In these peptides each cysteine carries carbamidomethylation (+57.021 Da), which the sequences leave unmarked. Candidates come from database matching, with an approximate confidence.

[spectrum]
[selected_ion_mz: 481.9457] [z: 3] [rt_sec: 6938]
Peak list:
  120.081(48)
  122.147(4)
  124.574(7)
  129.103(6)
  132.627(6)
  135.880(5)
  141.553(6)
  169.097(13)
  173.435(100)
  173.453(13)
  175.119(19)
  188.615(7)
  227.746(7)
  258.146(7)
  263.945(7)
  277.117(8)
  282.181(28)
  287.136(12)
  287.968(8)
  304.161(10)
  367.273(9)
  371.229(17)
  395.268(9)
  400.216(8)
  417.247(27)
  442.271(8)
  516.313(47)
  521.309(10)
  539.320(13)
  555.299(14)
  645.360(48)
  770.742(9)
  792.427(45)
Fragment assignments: Imm-F 120.081 | y5 645.360 | y4 516.313 | y6 792.427 | int. PAL 282.181 | y3 417.247 | y1 175.119 | b3-H2O^2+ 169.097 | b5 539.320 | y2-NH3 287.136 | b5-H2O 521.309 | y2 304.161 | int. PALI 395.268 | y3-NH3 400.216 | int. FE 277.117 | b2 258.146
Sequence: EKPALIFEVLER
How sure: 99%
Molecular formula: C67H110N16O19
Calculated mass: 1442.8133 Da
Share of listed intensity explained: 60%
Bond coverage: 8 of 11
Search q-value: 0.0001
From protein: RNA polymerase II-associated protein 3 (Rpap3, Q9D706)
Protein positions: 601-612

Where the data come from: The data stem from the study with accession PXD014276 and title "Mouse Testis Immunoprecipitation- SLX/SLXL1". The biological source of the sample is Mus musculus. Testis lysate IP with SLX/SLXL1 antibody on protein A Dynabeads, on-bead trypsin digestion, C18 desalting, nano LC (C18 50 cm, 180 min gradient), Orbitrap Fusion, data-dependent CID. Sample conditions: material: testis lysate; treatment: SLX/SLXL1 antibody immunoprecipitation. Proteolytic enzyme: trypsin. The fragmentation method was HCD.